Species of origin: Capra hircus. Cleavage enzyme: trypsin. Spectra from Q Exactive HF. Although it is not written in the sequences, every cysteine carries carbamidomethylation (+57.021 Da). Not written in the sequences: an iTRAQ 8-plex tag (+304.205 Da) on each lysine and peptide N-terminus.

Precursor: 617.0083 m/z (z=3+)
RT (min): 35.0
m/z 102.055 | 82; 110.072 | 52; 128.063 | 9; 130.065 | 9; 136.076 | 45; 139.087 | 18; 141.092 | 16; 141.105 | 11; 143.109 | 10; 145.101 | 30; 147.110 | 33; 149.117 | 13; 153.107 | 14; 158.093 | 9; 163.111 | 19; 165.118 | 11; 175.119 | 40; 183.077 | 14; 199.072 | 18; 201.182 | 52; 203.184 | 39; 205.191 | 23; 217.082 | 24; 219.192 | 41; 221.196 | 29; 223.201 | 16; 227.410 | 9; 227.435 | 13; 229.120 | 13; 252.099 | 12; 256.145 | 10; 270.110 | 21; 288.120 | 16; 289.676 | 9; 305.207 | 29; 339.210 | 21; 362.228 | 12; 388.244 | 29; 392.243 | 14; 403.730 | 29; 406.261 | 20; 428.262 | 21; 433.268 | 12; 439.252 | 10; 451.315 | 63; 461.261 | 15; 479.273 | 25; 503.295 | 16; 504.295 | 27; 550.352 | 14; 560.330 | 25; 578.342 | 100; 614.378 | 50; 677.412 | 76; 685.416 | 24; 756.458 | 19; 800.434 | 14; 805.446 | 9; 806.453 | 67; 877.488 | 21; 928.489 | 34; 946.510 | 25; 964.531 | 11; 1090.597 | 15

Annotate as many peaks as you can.
y1 +K 451.315; y2 +Y 614.378; y3 +A 685.416; y4 +A 756.458; b1 +S 392.243; b2 +S 479.273; b3 +V 578.342; b4 +V 677.412; b5 +E 806.453; b6 +A 877.488; b2-H2O 461.261; b3-H2O 560.330; b7-H2O 946.510; a3 550.352; int. EAS 288.120; imm(E) 102.055; imm(Y) 136.076

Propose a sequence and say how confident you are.
1. SSVVEASEAAYK, probability 0.99

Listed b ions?
b1, b2, b3, b4, b5 and b6.

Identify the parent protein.
Tyrosine 3-monooxygenase/tryptophan 5-monooxygenase activation protein eta (YWHAH, A0A452EU44), residues 144 to 155; the same sequence is also encoded elsewhere (other genes: 1).

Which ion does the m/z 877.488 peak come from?
At m/z 877.488: b6, corresponding to the first 6 residues (SSVVEA), charge 1+.

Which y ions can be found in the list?
y1, y2, y3 and y4.